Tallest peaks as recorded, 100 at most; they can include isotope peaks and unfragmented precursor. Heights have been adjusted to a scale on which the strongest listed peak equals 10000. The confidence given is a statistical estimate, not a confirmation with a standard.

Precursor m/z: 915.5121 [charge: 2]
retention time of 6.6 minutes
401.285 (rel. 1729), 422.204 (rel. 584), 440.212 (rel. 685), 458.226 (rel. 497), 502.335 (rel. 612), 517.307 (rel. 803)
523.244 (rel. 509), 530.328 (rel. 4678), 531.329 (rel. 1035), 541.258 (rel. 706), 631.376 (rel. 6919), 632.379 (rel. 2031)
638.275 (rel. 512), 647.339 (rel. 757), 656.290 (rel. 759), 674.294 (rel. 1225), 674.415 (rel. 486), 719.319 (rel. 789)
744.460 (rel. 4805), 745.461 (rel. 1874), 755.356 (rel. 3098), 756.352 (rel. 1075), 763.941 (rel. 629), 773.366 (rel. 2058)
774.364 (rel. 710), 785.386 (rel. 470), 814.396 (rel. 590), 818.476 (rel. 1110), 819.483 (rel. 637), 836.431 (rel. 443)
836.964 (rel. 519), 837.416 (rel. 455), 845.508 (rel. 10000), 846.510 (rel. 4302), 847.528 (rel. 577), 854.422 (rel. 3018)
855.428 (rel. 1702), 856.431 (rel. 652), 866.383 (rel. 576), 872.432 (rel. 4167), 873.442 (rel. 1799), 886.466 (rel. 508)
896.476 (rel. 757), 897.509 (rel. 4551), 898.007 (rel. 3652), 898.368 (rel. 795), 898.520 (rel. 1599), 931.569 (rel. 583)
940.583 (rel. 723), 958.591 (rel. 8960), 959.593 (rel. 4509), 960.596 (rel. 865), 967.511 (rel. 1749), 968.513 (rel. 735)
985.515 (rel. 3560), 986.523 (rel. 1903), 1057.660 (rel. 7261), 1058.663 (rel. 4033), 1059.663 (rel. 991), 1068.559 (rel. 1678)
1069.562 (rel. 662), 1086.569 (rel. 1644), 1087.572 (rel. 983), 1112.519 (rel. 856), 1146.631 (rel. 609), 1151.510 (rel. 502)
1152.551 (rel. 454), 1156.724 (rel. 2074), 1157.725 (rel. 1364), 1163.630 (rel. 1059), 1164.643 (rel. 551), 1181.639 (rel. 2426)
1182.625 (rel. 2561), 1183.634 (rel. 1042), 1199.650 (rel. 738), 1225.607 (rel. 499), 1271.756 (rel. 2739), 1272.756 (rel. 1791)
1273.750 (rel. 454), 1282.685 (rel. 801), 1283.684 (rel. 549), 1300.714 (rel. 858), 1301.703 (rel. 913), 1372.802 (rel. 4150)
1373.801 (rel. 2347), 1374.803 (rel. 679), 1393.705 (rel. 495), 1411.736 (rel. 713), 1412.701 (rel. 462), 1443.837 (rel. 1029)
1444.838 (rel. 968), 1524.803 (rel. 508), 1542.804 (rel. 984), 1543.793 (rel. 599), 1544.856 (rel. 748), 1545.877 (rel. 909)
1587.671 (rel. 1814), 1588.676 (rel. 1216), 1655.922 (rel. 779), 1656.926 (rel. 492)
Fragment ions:
m/z 401.285: y(3)
m/z 440.212: b(5)-18
m/z 458.226: b(5)
m/z 530.328: y(4)
m/z 531.329: y(4) iso1
m/z 541.258: b(6)-18
m/z 631.376: y(5)
m/z 632.379: y(5) iso1
m/z 656.290: b(7)-18
m/z 674.294: b(7)
m/z 744.460: y(6)
m/z 745.461: y(6) iso1
m/z 755.356: b(8)-18
m/z 763.941: y(14)-18^2
m/z 773.366: b(8)
m/z 774.364: b(8) iso1
m/z 845.508: y(7)
m/z 846.510: y(7) iso1
m/z 854.422: b(9)-18
m/z 855.428: b(9)-18 iso1
m/z 856.431: b(9)-18 iso2
m/z 872.432: b(9)
m/z 873.442: b(9) iso1
m/z 940.583: y(8)-18
m/z 958.591: y(8)
m/z 959.593: y(8) iso1
m/z 960.596: y(8) iso2
m/z 967.511: b(10)-18
m/z 968.513: b(10)-18 iso1
m/z 985.515: b(10)
m/z 986.523: b(10) iso1
m/z 1057.660: y(9)
m/z 1058.663: y(9) iso1
m/z 1059.663: y(9) iso2
m/z 1068.559: b(11)-18
m/z 1069.562: b(11)-18 iso1
m/z 1086.569: b(11)
m/z 1087.572: b(11) iso1
m/z 1156.724: y(10)
m/z 1157.725: y(10) iso1
m/z 1181.639: b(12)-18
m/z 1199.650: b(12)
m/z 1271.756: y(11)
m/z 1272.756: y(11) iso1
m/z 1273.750: y(11) iso2
m/z 1282.685: b(13)-18
m/z 1283.684: b(13)-18 iso1
m/z 1372.802: y(12)
m/z 1373.801: y(12) iso1
m/z 1374.803: y(12) iso2
m/z 1411.736: b(14)-18
m/z 1443.837: y(13)
m/z 1444.838: y(13) iso1
m/z 1524.803: b(15)-18
m/z 1542.804: b(15)
m/z 1655.922: b(16)
m/z 1656.926: b(16) iso1
Peptide: EGVTATDVVLTLTELLR - very high, 99%
Elemental formula: C80H140N20O28 | Calculated monoisotopic mass: 1829.0146 Da | Mass error: -2.7 ppm | Share of listed intensity explained: 76% | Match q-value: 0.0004 | Order not shown by the fragments: E1-T4

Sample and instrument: For digestion, trypsin was used. Mass spectrometer LTQ Orbitrap Velos, fragmentation CID.